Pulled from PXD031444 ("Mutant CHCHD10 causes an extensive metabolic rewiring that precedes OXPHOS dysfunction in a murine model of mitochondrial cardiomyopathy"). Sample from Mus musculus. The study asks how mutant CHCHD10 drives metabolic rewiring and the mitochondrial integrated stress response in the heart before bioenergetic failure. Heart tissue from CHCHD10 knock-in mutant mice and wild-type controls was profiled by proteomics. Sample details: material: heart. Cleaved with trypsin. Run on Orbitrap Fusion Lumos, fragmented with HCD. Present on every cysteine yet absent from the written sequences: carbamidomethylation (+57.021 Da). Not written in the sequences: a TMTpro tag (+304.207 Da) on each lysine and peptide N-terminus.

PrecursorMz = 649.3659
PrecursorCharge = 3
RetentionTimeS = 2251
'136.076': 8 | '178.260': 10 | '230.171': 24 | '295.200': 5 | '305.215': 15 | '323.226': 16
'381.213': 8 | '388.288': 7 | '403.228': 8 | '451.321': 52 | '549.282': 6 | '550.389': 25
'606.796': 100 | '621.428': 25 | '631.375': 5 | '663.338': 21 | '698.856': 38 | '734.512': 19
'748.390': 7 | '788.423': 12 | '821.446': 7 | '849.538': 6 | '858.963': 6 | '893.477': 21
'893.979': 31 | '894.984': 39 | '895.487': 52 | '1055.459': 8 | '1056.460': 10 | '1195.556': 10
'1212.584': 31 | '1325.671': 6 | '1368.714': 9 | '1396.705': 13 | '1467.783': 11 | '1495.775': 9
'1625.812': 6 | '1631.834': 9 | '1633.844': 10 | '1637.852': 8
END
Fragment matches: y(1) = 451.321, y(2) = 550.389, y(3) = 621.428, y(4) = 734.512, y(5) = 849.538, b(4)++ = 403.228, b(6)++ = 549.282, b(7) = 1212.584, b(7)++ = 606.796, b(8) = 1325.671, b(8)++ = 663.338, b(9) = 1396.705, b(9)++ = 698.856, b(10) = 1495.775, b(10)++ = 748.390, b(4)-NH3 = 788.423, b(7)-NH3 = 1195.556, a(9) = 1368.714, a(10) = 1467.783, immonium Y = 136.076, intact tag = 305.215
Rank 1: SRQEYEDIAVK
Confidence: 0.99
Modified residues: only the fixed ones
Calculated mass: 1945.0766 Da
Precursor error: -0.4 ppm
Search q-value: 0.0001
Precursor neutral mass: 1945.076 Da